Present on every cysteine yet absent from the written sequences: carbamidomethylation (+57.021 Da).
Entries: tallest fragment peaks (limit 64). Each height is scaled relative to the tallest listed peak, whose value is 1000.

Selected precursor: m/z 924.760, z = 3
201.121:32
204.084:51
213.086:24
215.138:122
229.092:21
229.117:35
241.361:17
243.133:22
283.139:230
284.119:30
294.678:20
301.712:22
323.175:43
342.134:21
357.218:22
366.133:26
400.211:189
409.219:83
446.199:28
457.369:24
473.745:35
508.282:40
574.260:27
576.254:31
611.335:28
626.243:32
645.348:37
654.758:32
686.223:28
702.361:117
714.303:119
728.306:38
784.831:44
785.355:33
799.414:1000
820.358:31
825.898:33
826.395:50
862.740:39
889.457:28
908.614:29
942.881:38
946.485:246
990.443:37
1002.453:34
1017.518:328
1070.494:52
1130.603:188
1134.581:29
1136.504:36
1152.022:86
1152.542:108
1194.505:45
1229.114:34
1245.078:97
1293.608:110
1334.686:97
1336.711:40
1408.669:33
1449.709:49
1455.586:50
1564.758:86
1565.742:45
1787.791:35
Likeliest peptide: DAPGQYGAYFHDDGFLAFPGHVFSR as its M+1 isotope
Confidence in the match: 0.90
Mods: none; Cleavages seen: 14 of 24; Source protein: Basement membrane-specific heparan sulfate proteoglycan core protein (HSPG2, P98160); Residues: 4197-4221; Organism: Homo sapiens; Precursor neutral mass: 2771.258 Da (M+1 peak)
Peaks accounted for:
409.219 → y_3
508.282 → y_4
645.348 → y_5
323.175 → y_5^2
702.361 → y_6
799.414 → y_7
400.211 → y_7^2
946.485 → y_8
473.745 → y_8^2
1017.518 → y_9
1130.603 → y_10
1334.686 → y_12
1449.709 → y_13
1564.758 → y_14
1070.494 → y_19^2
1152.022 → y_20^2
284.119 → b_3
283.139 → int(PGQ)
446.199 → int(PGQY)
574.260 → int(PGQYGA)

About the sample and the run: This one is from Homo sapiens. Sample details: material: urine; method: MStern blot, Q Exactive, 75 min gradient, DDA. Peptide fragmentation: HCD.